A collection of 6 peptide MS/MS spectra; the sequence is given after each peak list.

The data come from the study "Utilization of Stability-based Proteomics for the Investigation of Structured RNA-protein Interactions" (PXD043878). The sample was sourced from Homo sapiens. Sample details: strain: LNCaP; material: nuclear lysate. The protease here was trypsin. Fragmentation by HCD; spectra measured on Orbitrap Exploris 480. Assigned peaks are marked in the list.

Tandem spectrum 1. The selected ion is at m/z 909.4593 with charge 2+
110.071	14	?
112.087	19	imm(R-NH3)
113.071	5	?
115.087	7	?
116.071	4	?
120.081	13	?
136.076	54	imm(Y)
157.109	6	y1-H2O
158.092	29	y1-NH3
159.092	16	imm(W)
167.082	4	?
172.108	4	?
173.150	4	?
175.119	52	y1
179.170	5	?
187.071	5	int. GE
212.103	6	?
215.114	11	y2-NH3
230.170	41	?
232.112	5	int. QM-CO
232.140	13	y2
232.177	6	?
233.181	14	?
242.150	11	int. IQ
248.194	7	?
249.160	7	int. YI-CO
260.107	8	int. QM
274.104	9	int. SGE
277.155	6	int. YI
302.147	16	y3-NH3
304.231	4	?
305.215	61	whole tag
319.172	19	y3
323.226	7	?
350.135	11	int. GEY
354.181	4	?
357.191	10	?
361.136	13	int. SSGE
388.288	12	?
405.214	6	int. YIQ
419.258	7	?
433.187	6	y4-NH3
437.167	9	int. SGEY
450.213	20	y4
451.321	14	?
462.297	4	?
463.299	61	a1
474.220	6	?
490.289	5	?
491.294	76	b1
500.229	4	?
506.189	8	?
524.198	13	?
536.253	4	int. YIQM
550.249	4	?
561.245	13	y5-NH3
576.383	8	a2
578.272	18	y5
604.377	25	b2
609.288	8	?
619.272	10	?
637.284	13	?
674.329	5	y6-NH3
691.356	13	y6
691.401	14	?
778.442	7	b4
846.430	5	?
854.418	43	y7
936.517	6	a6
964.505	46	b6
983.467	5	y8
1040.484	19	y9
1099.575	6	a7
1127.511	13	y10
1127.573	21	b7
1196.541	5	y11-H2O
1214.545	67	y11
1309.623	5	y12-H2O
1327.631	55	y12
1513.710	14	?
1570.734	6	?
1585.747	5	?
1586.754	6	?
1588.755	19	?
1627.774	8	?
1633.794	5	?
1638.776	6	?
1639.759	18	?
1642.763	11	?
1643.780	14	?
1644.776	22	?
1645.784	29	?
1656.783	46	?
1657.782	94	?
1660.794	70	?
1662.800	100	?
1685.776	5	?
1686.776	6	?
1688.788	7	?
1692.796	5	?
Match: (+304.21)-WISSGEYIQMSGR
Reliability: 0.99
Modified residues: a TMTpro tag on the N-terminus
Error: -3.4 ppm
Matched intensity: 54%

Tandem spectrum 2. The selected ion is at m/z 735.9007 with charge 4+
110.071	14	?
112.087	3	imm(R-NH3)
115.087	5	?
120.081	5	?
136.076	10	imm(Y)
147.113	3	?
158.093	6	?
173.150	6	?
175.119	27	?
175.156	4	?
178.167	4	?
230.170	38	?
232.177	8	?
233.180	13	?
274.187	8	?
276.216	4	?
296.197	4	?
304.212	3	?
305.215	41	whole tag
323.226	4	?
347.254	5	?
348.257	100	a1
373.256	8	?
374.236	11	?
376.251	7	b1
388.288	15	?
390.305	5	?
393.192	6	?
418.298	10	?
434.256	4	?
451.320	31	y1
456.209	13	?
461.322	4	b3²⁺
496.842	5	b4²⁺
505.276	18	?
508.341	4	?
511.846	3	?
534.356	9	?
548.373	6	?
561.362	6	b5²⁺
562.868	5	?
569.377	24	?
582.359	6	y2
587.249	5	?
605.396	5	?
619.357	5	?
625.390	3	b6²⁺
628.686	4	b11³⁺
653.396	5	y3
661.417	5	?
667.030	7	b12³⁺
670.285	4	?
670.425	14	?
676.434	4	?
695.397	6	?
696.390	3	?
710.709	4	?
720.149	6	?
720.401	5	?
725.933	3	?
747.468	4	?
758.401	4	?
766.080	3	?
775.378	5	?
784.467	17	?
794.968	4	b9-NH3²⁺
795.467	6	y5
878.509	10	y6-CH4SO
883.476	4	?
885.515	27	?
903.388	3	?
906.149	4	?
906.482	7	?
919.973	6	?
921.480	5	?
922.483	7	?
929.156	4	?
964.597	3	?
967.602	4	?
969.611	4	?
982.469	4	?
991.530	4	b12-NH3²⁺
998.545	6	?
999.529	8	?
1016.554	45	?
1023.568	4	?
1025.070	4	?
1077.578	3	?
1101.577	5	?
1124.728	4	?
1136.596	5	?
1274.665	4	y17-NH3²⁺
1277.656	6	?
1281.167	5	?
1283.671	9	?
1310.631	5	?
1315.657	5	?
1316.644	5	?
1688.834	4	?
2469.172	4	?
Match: (+304.21)-AK(+304.21)LAEQAERYDDM(+15.99)AAAMK(+304.21)
Reliability: 0.99
Modified residues: a TMTpro tag on the N-terminus, a TMTpro tag on K2, oxidation on M13 and a TMTpro tag on K18
Error: +2.4 ppm
Matched intensity: 30%

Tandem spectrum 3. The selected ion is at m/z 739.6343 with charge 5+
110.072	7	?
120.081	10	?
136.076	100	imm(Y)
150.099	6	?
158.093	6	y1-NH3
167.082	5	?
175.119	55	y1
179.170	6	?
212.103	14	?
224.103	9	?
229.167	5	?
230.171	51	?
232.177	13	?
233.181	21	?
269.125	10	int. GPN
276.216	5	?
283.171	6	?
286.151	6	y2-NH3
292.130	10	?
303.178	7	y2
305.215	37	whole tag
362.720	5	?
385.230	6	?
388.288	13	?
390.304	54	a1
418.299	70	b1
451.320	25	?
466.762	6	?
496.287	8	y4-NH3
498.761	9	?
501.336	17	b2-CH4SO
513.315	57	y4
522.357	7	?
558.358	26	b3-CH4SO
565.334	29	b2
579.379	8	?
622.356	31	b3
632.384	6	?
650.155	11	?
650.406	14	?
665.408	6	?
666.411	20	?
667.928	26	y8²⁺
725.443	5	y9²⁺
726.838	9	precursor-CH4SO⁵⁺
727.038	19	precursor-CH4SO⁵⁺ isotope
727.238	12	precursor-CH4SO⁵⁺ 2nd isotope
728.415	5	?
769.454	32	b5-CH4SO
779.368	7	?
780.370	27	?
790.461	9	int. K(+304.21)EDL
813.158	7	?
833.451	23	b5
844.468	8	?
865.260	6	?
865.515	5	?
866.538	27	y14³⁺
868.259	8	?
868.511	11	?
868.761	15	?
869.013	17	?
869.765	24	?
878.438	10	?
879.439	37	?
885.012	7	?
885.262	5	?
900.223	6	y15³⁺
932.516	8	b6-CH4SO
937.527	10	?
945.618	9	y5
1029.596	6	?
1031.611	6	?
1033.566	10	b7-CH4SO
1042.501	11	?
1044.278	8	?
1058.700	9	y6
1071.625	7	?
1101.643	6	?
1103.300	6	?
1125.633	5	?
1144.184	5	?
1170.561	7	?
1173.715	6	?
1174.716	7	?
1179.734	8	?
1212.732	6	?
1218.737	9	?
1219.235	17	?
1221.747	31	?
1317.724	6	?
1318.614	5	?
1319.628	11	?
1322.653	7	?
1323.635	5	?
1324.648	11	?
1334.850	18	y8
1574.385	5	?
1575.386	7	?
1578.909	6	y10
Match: (+304.21)-IM(+15.99)GPNYTPGK(+304.21)K(+304.21)EDLYLK(+304.21)PIQR
Reliability: 0.99
Modified residues: a TMTpro tag on the N-terminus, oxidation on M2, a TMTpro tag on K10, a TMTpro tag on K11 and a TMTpro tag on K17
Error: -2.2 ppm
Matched intensity: 51%

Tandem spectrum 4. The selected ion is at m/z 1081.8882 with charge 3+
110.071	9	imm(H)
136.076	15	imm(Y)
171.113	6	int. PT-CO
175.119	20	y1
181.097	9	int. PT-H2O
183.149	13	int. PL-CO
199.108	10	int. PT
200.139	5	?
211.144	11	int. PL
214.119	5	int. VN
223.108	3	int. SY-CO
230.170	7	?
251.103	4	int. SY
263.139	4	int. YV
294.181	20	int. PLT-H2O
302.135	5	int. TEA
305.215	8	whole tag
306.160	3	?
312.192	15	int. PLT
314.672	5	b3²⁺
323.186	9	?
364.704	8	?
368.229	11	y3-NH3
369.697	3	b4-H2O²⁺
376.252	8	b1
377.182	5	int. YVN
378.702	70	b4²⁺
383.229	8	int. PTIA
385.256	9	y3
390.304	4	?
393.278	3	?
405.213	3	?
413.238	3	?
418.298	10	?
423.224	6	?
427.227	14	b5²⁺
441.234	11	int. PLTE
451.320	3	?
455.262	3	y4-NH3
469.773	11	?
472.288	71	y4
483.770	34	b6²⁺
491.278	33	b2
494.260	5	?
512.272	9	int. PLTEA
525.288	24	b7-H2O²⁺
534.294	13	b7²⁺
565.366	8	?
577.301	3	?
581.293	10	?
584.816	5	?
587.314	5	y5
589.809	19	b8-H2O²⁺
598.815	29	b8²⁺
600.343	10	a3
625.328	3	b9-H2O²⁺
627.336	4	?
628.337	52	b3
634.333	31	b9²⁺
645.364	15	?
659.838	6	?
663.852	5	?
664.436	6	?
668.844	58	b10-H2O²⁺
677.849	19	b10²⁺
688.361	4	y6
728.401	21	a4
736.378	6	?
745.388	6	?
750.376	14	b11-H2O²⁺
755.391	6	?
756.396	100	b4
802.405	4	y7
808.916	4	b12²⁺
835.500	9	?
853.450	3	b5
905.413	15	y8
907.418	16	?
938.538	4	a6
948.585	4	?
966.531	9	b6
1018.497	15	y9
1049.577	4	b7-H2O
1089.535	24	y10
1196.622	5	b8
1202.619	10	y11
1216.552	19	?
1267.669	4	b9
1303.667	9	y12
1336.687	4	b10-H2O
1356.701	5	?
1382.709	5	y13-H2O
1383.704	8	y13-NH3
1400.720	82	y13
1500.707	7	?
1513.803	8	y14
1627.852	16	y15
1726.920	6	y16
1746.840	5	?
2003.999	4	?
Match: (+304.21)-ADHQPLTEASYVNLPTIALCNTDSPLR
Reliability: 0.99
Modified residues: a TMTpro tag on the N-terminus
Error: -4.3 ppm
Matched intensity: 83%

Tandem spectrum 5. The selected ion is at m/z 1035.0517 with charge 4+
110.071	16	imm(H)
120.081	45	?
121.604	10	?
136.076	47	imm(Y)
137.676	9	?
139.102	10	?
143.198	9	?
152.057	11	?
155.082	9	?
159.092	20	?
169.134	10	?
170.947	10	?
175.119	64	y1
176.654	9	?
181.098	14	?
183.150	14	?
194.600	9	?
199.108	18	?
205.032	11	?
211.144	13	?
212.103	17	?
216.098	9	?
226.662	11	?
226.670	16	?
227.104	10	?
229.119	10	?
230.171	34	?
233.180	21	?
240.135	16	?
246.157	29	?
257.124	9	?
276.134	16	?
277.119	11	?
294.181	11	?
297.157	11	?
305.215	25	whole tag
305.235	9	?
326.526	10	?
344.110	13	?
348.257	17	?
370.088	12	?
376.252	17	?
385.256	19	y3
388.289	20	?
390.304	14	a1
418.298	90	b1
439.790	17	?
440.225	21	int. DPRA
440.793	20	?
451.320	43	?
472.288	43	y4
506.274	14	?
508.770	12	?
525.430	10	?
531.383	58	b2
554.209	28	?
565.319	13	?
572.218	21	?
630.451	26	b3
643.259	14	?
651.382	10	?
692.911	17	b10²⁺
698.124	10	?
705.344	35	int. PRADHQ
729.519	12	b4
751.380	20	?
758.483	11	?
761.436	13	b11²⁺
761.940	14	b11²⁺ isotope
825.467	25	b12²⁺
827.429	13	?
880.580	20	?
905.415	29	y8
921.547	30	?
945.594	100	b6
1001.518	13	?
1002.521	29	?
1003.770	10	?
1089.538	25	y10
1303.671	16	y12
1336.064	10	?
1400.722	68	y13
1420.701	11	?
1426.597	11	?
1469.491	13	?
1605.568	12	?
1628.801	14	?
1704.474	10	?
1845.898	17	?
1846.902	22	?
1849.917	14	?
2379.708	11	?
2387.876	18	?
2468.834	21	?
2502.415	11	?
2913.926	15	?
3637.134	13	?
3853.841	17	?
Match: (+304.21)-LLVVTDPRADHQPLTEASYVNLPTIALCNTDSPLR
Reliability: 0.90
Modified residues: a TMTpro tag on the N-terminus
Error: -3.0 ppm
Matched intensity: 40%

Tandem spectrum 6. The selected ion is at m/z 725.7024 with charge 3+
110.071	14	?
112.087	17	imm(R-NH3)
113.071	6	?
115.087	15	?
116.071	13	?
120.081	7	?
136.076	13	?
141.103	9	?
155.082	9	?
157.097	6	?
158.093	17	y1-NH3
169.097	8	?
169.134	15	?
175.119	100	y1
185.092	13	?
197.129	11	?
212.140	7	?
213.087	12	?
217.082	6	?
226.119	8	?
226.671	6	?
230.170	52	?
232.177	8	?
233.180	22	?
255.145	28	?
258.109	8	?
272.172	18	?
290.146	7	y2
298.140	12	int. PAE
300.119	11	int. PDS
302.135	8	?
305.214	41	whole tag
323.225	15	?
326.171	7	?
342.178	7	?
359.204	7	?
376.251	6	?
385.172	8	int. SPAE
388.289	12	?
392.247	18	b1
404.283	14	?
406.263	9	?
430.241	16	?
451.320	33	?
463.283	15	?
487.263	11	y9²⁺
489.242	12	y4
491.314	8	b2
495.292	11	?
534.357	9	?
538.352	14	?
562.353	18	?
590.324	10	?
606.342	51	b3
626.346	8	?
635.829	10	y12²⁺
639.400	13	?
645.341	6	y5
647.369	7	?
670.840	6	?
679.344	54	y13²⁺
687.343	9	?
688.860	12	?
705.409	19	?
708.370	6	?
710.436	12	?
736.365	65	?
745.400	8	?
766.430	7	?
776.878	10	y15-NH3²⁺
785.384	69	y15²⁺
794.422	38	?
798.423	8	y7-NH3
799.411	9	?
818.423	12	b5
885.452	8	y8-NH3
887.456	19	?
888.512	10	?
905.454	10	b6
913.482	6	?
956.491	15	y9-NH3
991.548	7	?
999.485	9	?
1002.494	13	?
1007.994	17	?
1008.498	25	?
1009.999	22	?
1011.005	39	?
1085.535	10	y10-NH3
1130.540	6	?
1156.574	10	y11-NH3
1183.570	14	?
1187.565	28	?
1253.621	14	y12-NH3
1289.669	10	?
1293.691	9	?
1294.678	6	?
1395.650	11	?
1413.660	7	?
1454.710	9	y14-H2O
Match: (+304.21)-SVDPDSPAEASGLRAQDR
Reliability: 0.99
Modified residues: a TMTpro tag on the N-terminus
Error: -1.6 ppm
Matched intensity: 36%